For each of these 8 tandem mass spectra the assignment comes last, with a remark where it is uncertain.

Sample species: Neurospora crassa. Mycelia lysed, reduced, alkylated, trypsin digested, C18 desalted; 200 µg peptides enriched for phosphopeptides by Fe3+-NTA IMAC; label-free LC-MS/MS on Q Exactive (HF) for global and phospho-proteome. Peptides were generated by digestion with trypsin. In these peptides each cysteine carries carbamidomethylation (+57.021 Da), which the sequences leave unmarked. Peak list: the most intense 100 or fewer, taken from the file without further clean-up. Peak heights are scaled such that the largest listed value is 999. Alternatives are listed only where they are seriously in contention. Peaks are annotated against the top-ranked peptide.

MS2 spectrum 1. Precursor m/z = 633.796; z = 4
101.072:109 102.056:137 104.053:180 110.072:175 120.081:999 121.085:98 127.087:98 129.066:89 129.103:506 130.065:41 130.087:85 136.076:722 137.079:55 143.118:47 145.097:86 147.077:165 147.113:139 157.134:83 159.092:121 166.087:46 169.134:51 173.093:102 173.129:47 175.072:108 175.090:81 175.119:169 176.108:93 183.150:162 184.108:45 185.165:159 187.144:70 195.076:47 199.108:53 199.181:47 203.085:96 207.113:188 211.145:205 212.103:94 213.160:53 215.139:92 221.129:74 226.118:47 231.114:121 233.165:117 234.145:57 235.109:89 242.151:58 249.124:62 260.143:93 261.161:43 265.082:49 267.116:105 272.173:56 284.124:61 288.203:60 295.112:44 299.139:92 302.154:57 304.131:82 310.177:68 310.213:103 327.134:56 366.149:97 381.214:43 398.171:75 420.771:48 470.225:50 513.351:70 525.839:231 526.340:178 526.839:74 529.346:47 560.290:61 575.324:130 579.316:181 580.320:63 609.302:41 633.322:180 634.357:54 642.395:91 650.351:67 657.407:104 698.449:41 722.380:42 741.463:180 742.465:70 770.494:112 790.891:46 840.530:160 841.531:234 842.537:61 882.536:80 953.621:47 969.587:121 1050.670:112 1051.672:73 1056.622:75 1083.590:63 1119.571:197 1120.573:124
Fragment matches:
m/z 147.113: y1 +K
m/z 310.177: y2 +Y
m/z 381.214: y3 +A
m/z 579.316: y5 +PT
m/z 650.351: y6 +A
m/z 1119.571: y10
m/z 560.290: y10^2
m/z 790.891: y14^2
m/z 175.072: b2 +SS
m/z 129.103: y1-18
m/z 130.087: y1-17
m/z 304.131: b3-18
m/z 147.077: a2
m/z 366.149: int AMY
m/z 398.171: int YYA
m/z 470.225: int KPED
m/z 102.056: imm. E
m/z 104.053: imm. M
m/z 120.081: imm. F
m/z 136.076: imm. Y
m/z 121.085: imm. F isotope
m/z 137.079: imm. Y isotope
m/z 580.320: y5 isotope
m/z 1120.573: y10 isotope
ID: SSFTAMYYAMMKPEDKAPTAYK with an M+1 precursor
P(correct): 0.90
Alternatives: none in contention

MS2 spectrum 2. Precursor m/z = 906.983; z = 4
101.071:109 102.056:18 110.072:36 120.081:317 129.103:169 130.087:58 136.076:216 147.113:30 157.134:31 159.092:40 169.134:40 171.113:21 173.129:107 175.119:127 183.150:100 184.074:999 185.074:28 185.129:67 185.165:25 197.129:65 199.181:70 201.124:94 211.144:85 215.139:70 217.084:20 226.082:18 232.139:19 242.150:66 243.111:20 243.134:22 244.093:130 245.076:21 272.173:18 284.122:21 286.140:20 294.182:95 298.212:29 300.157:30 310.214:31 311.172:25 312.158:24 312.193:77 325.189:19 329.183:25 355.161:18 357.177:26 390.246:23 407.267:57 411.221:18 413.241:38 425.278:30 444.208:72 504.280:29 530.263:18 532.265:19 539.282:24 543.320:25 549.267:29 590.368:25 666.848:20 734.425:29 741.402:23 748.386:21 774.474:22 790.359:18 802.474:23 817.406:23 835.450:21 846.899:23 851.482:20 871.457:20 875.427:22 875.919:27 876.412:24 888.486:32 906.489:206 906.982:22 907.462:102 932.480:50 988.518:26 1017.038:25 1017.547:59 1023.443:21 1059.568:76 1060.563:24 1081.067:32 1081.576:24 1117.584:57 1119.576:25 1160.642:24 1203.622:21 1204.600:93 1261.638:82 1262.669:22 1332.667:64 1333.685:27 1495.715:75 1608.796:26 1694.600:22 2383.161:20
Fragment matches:
m/z 175.119: y1 +R
m/z 390.246: y3 +SK
m/z 590.368: y5 +SL
m/z 774.474: y7 +AI
m/z 1261.638: y12
m/z 1332.667: y13 +A
m/z 666.848: y13^2
m/z 748.386: y14^2 +Y
m/z 1017.038: y19^2
m/z 1081.067: y21^2 +GA
m/z 549.267: b5
m/z 1017.547: b9
m/z 1203.622: b11 +EG
m/z 444.208: b8-17^2
m/z 243.111: int GNA
m/z 294.182: int PLT-18
m/z 300.157: int LEG
m/z 312.193: int PLT
m/z 413.241: int LLEG
m/z 425.278: int PLTI
m/z 101.071: imm. Q
m/z 102.056: imm. E
m/z 120.081: imm. F
m/z 136.076: imm. Y
m/z 1081.576: y21^2 isotope
ID: AKDAYNQLLEGLFGAPLTILYASDNGNAISLSKR with an M+1 precursor
P(correct): 0.85
Alternatives: none in contention

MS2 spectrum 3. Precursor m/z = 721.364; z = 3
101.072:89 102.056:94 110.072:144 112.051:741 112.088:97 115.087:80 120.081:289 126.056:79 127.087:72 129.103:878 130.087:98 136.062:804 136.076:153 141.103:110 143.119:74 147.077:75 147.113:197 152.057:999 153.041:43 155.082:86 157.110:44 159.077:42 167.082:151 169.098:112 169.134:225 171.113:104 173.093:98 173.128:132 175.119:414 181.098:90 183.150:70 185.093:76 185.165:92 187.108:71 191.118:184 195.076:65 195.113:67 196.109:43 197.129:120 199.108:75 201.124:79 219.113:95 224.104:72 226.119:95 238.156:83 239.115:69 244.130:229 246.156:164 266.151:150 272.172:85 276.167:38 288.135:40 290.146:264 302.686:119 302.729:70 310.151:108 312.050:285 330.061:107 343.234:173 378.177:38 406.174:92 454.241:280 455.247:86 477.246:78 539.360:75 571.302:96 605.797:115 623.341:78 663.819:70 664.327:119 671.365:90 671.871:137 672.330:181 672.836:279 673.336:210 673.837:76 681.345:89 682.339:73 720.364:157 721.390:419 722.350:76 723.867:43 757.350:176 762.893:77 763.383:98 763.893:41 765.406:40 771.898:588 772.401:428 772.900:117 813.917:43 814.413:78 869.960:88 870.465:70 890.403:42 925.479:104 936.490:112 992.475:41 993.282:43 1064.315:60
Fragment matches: no ion series assigned
ID: no confident match

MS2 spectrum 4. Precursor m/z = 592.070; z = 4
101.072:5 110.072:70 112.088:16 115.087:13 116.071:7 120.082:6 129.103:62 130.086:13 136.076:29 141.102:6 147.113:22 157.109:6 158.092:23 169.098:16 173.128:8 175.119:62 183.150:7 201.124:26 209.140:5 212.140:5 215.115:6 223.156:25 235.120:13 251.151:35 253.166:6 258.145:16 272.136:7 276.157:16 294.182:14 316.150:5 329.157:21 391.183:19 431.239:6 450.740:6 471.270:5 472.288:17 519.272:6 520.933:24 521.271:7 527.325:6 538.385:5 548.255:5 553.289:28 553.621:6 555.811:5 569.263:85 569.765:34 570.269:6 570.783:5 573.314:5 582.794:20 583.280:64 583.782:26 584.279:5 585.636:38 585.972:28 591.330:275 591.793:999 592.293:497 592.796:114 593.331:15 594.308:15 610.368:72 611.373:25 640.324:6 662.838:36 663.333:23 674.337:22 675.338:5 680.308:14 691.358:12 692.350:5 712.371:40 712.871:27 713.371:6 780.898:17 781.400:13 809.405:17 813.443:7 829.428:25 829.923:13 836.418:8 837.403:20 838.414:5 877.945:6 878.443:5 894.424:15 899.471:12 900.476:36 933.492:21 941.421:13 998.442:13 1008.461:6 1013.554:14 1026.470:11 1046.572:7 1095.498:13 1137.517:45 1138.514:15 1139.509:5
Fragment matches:
m/z 175.119: y1 +R
m/z 472.288: y4 +PLS
m/z 594.308: y10^2
m/z 662.838: y11^2 +H
m/z 712.371: y12^2 +V
m/z 780.898: y13^2 +H
m/z 520.933: y13^3
m/z 829.428: y14^2 +P
m/z 553.289: y14^3
m/z 877.945: y15^2 +P
m/z 585.636: y15^3
m/z 610.368: b5
m/z 471.270: b8^2 +PPH
m/z 157.109: y1-18
m/z 158.092: y1-17
m/z 253.166: b2-17
m/z 431.239: int PPHV
m/z 110.072: imm. H
m/z 112.088: imm. R-17
m/z 521.271: y13^3 isotope
m/z 553.621: y14^3 isotope
m/z 585.972: y15^3 isotope
m/z 611.373: b5 isotope
m/z 712.871: y12^2 isotope
m/z 713.371: y12^2 2nd isotope
m/z 781.400: y13^2 isotope
m/z 829.923: y14^2 isotope
m/z 878.443: y15^2 isotope
ID: RLKPDPPHVHTAEREEPLSR with an M+1 precursor
P(correct): 0.90
Alternatives: none in contention

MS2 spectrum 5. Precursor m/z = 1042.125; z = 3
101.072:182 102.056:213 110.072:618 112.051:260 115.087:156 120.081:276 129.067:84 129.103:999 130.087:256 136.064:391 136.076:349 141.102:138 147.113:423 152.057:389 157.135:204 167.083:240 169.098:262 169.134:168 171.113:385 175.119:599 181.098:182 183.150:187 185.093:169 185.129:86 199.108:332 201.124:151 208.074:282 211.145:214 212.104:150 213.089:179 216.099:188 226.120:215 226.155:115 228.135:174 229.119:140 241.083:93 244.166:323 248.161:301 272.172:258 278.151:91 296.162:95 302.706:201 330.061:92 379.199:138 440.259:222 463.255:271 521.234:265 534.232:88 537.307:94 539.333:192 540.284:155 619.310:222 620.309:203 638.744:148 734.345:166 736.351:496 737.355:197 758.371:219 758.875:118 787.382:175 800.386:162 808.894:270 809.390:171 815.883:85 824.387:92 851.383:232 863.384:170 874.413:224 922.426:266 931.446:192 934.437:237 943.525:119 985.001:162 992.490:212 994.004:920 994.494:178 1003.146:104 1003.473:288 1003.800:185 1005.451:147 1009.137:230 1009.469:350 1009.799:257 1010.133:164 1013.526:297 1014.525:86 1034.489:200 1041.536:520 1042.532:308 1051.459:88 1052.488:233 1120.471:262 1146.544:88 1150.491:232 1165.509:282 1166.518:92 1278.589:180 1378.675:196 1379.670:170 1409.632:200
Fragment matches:
m/z 147.113: y1 +K
m/z 248.161: y2 +T
m/z 463.255: y4 +SQ
m/z 736.351: y7 +GSE
m/z 851.383: y8 +D
m/z 922.426: y9 +A
m/z 1051.459: y10 +E
m/z 1165.509: y11 +N
m/z 1278.589: y12 +I
m/z 1409.632: y13 +M
m/z 824.387: y15^2 +HT
m/z 440.259: b4
m/z 539.333: b5 +V
m/z 129.103: y1-18
m/z 130.087: y1-17
m/z 1378.675: b14-98
m/z 758.371: b15-98^2
m/z 808.894: b16-98^2
m/z 874.413: b17-98^2
m/z 1052.488: b20-98^2
m/z 169.134: a2
m/z 1009.137: precursor-98^3
m/z 101.072: imm. Q
m/z 102.056: imm. E
m/z 110.072: imm. H
m/z 737.355: y7 isotope
m/z 758.875: b15-98^2 isotope
m/z 809.390: b16-98^2 isotope
m/z 1009.469: precursor-98^3 isotope
m/z 1009.799: precursor-98^3 2nd isotope
m/z 1010.133: precursor-98^3 3rd isotope
m/z 1166.518: y11 isotope
m/z 1379.670: b14-98 isotope
ID: VPSRVPS[+79.9663]SVGEEGDHTMINEADGSESQTK with an M+1 precursor
P(correct): 0.50
Alternatives: VPSRVPSS[+79.9663]VGEEGDHTMINEADGSESQTK with an M+1 precursor (0.45)
The peaks do not settle the modification site.

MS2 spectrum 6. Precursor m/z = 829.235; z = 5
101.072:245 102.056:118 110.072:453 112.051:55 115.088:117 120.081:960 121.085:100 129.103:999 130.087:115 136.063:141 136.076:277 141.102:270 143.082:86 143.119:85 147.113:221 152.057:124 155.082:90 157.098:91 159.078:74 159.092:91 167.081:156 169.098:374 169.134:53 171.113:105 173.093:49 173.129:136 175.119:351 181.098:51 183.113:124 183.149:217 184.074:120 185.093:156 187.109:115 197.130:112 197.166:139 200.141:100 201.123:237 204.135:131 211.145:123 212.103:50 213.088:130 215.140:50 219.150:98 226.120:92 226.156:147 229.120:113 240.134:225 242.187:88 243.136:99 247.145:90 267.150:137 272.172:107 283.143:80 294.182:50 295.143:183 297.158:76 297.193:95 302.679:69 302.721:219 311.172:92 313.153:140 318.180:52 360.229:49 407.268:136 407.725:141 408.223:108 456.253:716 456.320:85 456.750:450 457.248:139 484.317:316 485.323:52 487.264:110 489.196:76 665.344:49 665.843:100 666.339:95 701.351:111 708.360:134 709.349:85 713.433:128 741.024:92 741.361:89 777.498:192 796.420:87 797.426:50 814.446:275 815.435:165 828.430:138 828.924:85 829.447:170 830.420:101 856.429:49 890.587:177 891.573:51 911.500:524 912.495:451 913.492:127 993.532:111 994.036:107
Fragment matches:
m/z 147.113: y1 +K
m/z 204.135: y2 +G
m/z 318.180: y3 +N
m/z 814.446: y8
m/z 407.725: y8^2
m/z 911.500: y9 +P
m/z 456.253: y9^2
m/z 242.187: b2 +KI
m/z 484.317: b4 +EI
m/z 777.498: b7 +PPV
m/z 890.587: b8 +L
m/z 129.103: y1-18
m/z 130.087: y1-17
m/z 187.109: y2-17
m/z 796.420: y8-18
m/z 456.320: a4
m/z 294.182: int PPV
m/z 295.143: int PSQ-18
m/z 297.193: int PAK
m/z 313.153: int PSQ
m/z 407.268: int IPPV
m/z 101.072: imm. Q
m/z 102.056: imm. E
m/z 120.081: imm. F
m/z 121.085: imm. F isotope
m/z 408.223: y8^2 isotope
m/z 485.323: b4 isotope
m/z 797.426: y8-18 isotope
ID: KIEIPPVLPDFEPAKAPS[+79.9663]PAPKPASTASPSQPPATQVNGK with an M+2 precursor
P(correct): 0.35
Alternatives: KIEIPPVLPDFEPAKAPSPAPKPASTAS[+79.9663]PSQPPATQVNGK with an M+2 precursor (0.15)
The peaks do not settle the modification site.

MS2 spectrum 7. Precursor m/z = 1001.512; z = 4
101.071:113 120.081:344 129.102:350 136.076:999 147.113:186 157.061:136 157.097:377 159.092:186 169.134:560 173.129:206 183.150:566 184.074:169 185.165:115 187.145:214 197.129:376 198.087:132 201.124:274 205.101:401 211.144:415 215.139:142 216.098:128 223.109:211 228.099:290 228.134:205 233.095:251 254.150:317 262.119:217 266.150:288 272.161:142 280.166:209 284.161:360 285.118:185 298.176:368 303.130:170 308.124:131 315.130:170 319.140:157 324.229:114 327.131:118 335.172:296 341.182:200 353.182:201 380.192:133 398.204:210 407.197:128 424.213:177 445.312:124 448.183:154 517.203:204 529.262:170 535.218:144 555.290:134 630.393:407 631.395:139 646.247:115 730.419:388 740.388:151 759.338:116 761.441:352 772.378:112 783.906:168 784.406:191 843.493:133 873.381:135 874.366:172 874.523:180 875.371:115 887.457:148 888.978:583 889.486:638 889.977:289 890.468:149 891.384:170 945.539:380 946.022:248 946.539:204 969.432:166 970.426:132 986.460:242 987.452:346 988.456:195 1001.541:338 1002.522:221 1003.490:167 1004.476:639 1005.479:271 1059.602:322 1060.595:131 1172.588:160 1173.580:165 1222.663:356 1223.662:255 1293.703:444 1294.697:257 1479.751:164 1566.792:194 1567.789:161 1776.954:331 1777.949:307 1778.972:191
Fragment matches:
m/z 147.113: y1 +K
m/z 445.312: y4 +GLK
m/z 630.393: y7 +GGA
m/z 761.441: y8 +M
m/z 874.523: y9 +L
m/z 945.539: y10 +A
m/z 1059.602: y11 +N
m/z 1222.663: y12 +Y
m/z 1293.703: y13 +A
m/z 1479.751: y14 +W
m/z 740.388: y14^2
m/z 1566.792: y15 +S
m/z 783.906: y15^2
m/z 1776.954: y17 +PI
m/z 888.978: y17^2
m/z 233.095: b2 +TM
m/z 535.218: b5 +SNT
m/z 891.384: b8 +ELN
m/z 1004.476: b9 +L
m/z 129.102: y1-18
m/z 517.203: b5-18
m/z 646.247: b6-18
m/z 759.338: b7-18
m/z 873.381: b8-18
m/z 874.366: b8-17
m/z 986.460: b9-18
m/z 987.452: b9-17
m/z 205.101: a2
m/z 169.134: int PV-28
m/z 173.129: int SI-28
m/z 183.150: int LP-28
m/z 197.129: int PV
m/z 198.087: int NT-18
m/z 201.124: int SI
m/z 211.144: int LP
m/z 216.098: int NT
m/z 228.134: int LN
m/z 254.150: int ASI-18
m/z 266.150: int PVS-18
m/z 272.161: int ASI
m/z 280.166: int PIS-18
m/z 284.161: int PVS
m/z 285.118: int SNT-18
m/z 298.176: int PIS
m/z 303.130: int SNT
m/z 308.124: int SYG
m/z 324.229: int ILP
m/z 529.262: int PVSSAS
m/z 555.290: int PISWA
m/z 136.076: imm. Y
m/z 159.092: imm. W
m/z 631.395: y7 isotope
m/z 784.406: y15^2 isotope
m/z 875.371: b8-17 isotope
m/z 889.486: y17^2 isotope
m/z 946.539: y10 isotope
m/z 988.456: b9-17 isotope
m/z 1005.479: b9 isotope
m/z 1223.662: y12 isotope
m/z 1294.697: y13 isotope
m/z 1567.789: y15 isotope
m/z 1777.949: y17 isotope
ID: TMSNTELNLPVSSASYGSASILPISWAYNALMGGAGLKK with an M+3 precursor
P(correct): 0.99
Alternatives: none in contention

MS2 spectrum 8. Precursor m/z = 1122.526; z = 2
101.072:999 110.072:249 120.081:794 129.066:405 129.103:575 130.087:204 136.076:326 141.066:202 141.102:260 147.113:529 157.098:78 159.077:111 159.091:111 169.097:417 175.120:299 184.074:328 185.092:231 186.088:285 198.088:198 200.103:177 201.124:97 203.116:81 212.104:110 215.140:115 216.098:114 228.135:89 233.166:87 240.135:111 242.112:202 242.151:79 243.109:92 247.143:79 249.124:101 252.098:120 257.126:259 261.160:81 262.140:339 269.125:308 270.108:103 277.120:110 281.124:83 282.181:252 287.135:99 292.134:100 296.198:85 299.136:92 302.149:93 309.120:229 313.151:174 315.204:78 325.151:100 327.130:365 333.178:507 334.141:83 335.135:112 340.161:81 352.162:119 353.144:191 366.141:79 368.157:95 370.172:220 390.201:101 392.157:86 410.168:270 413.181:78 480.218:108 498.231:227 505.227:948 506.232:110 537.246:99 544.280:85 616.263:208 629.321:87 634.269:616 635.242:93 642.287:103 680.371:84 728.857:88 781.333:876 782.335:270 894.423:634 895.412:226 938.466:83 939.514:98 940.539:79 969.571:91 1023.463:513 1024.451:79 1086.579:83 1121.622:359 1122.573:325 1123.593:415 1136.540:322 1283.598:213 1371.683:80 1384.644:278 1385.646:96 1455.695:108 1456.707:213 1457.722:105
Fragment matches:
m/z 147.113: y1 +K
m/z 262.140: y2 +D
m/z 333.178: y3 +A
m/z 505.227: y5 +GD
m/z 634.269: y6 +E
m/z 781.333: y7 +F
m/z 894.423: y8 +L
m/z 1023.463: y9 +E
m/z 1136.540: y10 +L
m/z 1283.598: y11 +F
m/z 1384.644: y12 +T
m/z 1455.695: y13 +A
m/z 129.066: b2 +GA
m/z 257.126: b3 +Q
m/z 129.103: y1-18
m/z 130.087: y1-17
m/z 616.263: y6-18
m/z 498.231: b6-18
m/z 642.287: b8-18
m/z 101.072: a2
m/z 141.066: int GT-18
m/z 159.077: int GT
m/z 186.088: int QG
m/z 198.088: int SQ-18
m/z 200.103: int AQ
m/z 216.098: int SQ
m/z 233.166: int FL-28
m/z 249.124: int TF
m/z 261.160: int FL
m/z 269.125: int QGT-18
m/z 277.120: int FE
m/z 287.135: int QGT
m/z 334.141: int FEG
m/z 390.201: int FLE
m/z 120.081: imm. F
m/z 506.232: y5 isotope
m/z 782.335: y7 isotope
m/z 1385.646: y12 isotope
m/z 1456.707: y13 isotope
m/z 1457.722: y13 2nd isotope
ID: GAQGTTGSQATFLELFEGDADK with an M+1 precursor
P(correct): 0.98
Alternatives: none in contention